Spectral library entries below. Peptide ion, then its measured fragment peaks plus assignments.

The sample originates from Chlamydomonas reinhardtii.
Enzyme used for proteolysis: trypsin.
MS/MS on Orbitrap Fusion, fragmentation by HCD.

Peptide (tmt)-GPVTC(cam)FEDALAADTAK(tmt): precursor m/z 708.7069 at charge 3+
120.081	40	imm. F
133.042	6	imm. C(cam)
136.075	4	?
157.133	5	internal AL-CO
173.462	5	?
173.481	9	?
185.128	6	internal AL
230.171	16	tag ion
245.075	10	internal ED
277.119	12	internal FE
316.114	5	internal EDA
318.189	13	?
363.695	12	?
371.191	4	internal DALA
372.701	5	?
374.134	4	internal FED-H2O
376.276	55	y(1)
392.145	27	internal FED
400.730	29	?
437.149	5	internal C(cam)FE
446.236	20	?
447.313	54	y(2)
455.318	5	a(3)
463.186	4	internal FEDA
483.313	59	b(3)
510.755	21	?
538.197	4	internal TC(cam)FE
548.362	60	y(3)
552.175	20	internal C(cam)FED
559.263	4	?
566.348	7	b(4)-H2O
568.268	23	?
584.362	41	b(4)
603.789	26	?
641.416	5	?
645.377	19	y(4)-H2O
653.225	25	?
653.383	23	?
660.342	4	?
662.387	4	?
663.388	84	y(4)
716.410	21	y(5)-H2O
723.406	8	?
726.380	5	b(5)-H2O
733.423	6	?
734.425	98	y(5)
743.403	5	?
744.393	100	b(5)
744.549	4	?
787.455	16	y(6)-H2O
804.453	4	?
805.463	82	y(6)
863.472	4	a(6)
882.557	4	?
891.460	39	b(6)
918.551	14	y(7)
989.598	4	?
1020.506	15	b(7)
1104.599	4	?
1135.530	50	b(8)
1205.580	4	?
1206.569	84	b(9)
1319.657	13	b(10)
1390.706	4	?
Estimated confidence: confident, 99%

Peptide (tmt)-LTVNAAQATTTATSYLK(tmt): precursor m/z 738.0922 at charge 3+
173.091	6	internal AT
173.474	10	?
185.092	14	?
200.104	14	internal AQ
230.171	13	tag ion
256.129	6	?
268.130	4	?
271.140	4	internal AAQ
283.139	7	?
286.139	4	?
329.210	7	?
339.167	6	?
343.255	4	b(1)
357.177	5	?
364.729	50	?
376.276	71	y(1)
391.736	5	?
400.248	52	?
408.762	6	?
444.300	8	b(2)
464.277	29	?
489.360	77	y(2)
499.796	57	?
541.315	10	?
543.372	13	b(3)
550.321	32	?
582.834	15	?
591.838	29	?
620.353	5	?
624.352	12	?
633.358	21	?
642.363	22	?
652.424	64	y(3)
657.414	41	b(4)
668.885	7	?
677.886	9	?
688.920	5	?
700.460	4	a(5)
719.401	5	?
728.451	74	b(5)
771.499	5	a(6)
798.486	5	?
799.490	91	b(6)
840.505	100	y(5)
893.535	11	y(6)-H2O
899.542	7	?
911.541	52	y(6)
927.548	55	b(7)
994.573	10	y(7)-H2O
998.585	50	b(8)
1012.586	35	y(7)
1055.613	4	?
1077.615	4	?
1081.619	6	b(9)-H2O
1095.624	5	y(8)-H2O
1099.636	23	b(9)
1113.637	22	y(8)
1178.672	5	?
1182.678	5	b(10)-H2O
1196.681	4	y(9)-H2O
1200.677	7	b(10)
1214.691	13	y(9)
1283.711	4	b(11)-H2O
1285.724	6	y(10)
Estimated confidence: confident, 99%

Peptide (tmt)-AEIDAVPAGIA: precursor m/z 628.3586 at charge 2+
110.071	1	?
120.081	2	?
136.076	3	?
141.102	6	internal PA-CO
143.118	6	internal AV-CO
169.097	14	internal PA
171.113	4	internal AV
173.468	5	?
175.119	2	?
203.139	2	y(2)
226.119	42	internal PAG
230.171	5	tag ion
248.182	1	?
301.208	2	b(1)
311.208	19	?
339.203	10	internal AVPA
341.183	1	?
352.206	1	?
365.204	1	?
365.701	1	?
376.274	5	?
401.739	2	?
428.251	15	y(5)
430.250	5	b(2)
472.293	1	?
475.346	1	?
489.360	2	?
543.340	4	b(3)
571.367	1	?
576.388	2	?
591.337	1	?
622.397	2	?
634.289	1	?
643.366	2	?
657.370	1	?
658.362	32	b(4)
700.408	2	?
701.407	3	a(5)
703.395	1	?
728.404	3	?
729.399	76	b(5)
729.556	1	?
752.416	1	?
800.470	14	a(6)
810.457	2	b(6)-H2O
827.464	4	?
828.468	100	b(6)
862.490	4	?
864.981	1	?
883.437	1	?
915.496	1	?
925.518	1	b(7)
947.468	2	?
955.530	2	?
996.548	6	b(8)
1053.581	21	b(9)
1077.844	1	?
Estimated confidence: confident, 99%

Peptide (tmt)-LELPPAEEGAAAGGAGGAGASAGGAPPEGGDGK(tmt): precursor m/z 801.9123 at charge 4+
173.474	8	?
230.170	5	tag ion
316.116	6	internal EEG
324.155	3	internal PPE
341.720	7	?
376.276	8	y(1)
383.170	4	?
390.246	6	?
395.192	5	internal PPAE
425.765	5	?
433.297	16	y(2)
444.737	10	y(7)++
454.204	6	?
472.297	5	b(2)
490.288	13	?
492.760	5	?
493.262	100	y(8)++
511.223	3	?
524.236	6	internal PPAEE
553.224	4	internal PPEGGD
554.811	12	?
561.354	10	?
568.251	4	?
574.315	6	?
581.259	6	internal PPAEEG
583.320	32	?
585.382	42	b(3)
605.350	4	y(4)
618.836	21	?
639.291	6	?
652.293	3	?
654.357	11	?
657.297	4	?
662.369	16	y(5)
682.435	7	b(4)
689.411	4	?
689.883	7	?
753.332	3	?
769.446	4	?
773.401	3	y(6)-H2O
785.369	3	?
787.076	6	?
791.407	6	y(6)
792.424	5	?
792.903	3	y(17)++
794.413	3	?
824.369	5	?
842.377	4	?
850.525	24	b(6)
888.467	23	y(7)
967.502	5	y(8)-H2O
979.572	16	b(7)
984.503	4	?
985.517	87	y(8)
1108.616	6	b(8)
1113.573	5	y(10)
1165.618	6	b(9)
1170.587	9	y(11)
1223.576	5	?
1236.668	8	b(10)
1241.632	4	y(12)
1307.717	9	b(11)
1328.672	3	y(13)
1378.752	6	b(12)
Estimated confidence: confident, 99%

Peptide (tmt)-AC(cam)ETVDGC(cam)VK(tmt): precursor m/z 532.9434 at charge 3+
133.043	9	imm. C(cam)
159.092	37	?
170.060	5	?
172.072	5	?
173.478	11	?
175.119	9	?
190.082	5	?
215.103	5	internal VD
230.171	24	tag ion
271.140	5	?
301.207	7	b(1)
323.165	5	?
333.086	5	internal DGC(cam)
337.163	14	?
337.241	5	?
346.169	6	?
351.241	5	?
359.662	6	?
376.276	100	y(1)
386.699	5	?
393.234	11	?
461.238	18	b(2)
475.345	71	y(2)
476.273	5	?
478.317	5	?
494.282	14	?
502.724	6	?
538.264	7	?
544.248	9	?
547.359	4	?
562.262	28	?
563.290	8	?
563.386	5	?
581.315	21	?
590.281	36	b(3)
604.317	5	?
635.377	16	y(3)
640.389	5	?
647.298	8	?
661.326	8	?
663.340	11	?
673.318	38	b(4)-H2O
675.306	15	?
676.318	6	?
691.329	66	b(4)
692.391	23	y(4)
693.412	8	?
719.439	12	?
720.446	26	?
720.945	48	?
732.379	23	?
734.961	6	?
762.398	9	a(5)
772.379	5	?
789.404	9	?
790.399	25	b(5)
807.425	41	y(5)
893.530	5	?
894.531	7	?
905.428	22	b(6)
918.445	4	?
962.447	14	b(7)
1031.462	10	?
1286.772	4	?
Estimated confidence: confident, 99%

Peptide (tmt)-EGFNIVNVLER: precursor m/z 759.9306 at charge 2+
120.081	21	imm. F
136.076	22	?
167.055	6	?
173.475	48	?
175.119	45	y(1)
181.097	15	?
230.170	36	tag ion
248.180	6	?
269.124	7	?
294.180	8	?
299.060	18	?
301.060	7	?
313.188	15	internal VNV
331.218	14	a(1)
358.208	66	?
359.029	12	?
376.275	20	?
395.718	6	?
400.220	11	y(3)-NH3
403.709	8	?
445.247	22	?
502.759	9	?
559.298	7	?
559.798	12	?
563.304	10	b(3)
630.360	6	y(5)
650.336	7	?
677.347	49	b(4)
685.379	6	?
702.372	6	?
703.407	6	?
704.382	7	?
727.435	7	?
729.419	13	y(6)
746.380	8	?
750.925	10	prec-H2O++
751.420	32	prec-NH3++
762.434	11	a(5)
773.500	7	?
790.432	41	b(5)
824.417	48	?
842.510	7	y(7)
882.533	6	?
889.497	21	b(6)
914.482	7	?
956.549	17	y(8)
989.507	7	?
1003.542	37	b(7)
1004.514	25	?
1007.501	15	?
1022.514	18	?
1074.586	6	?
1102.613	27	b(8)
1135.602	15	?
1136.605	17	?
1144.566	6	?
1160.641	37	y(10)
1215.704	12	b(9)
1289.713	20	?
1290.687	9	?
1343.692	8	?
1344.729	28	b(10)
1361.724	100	?
1363.729	60	?
Estimated confidence: confident, 99%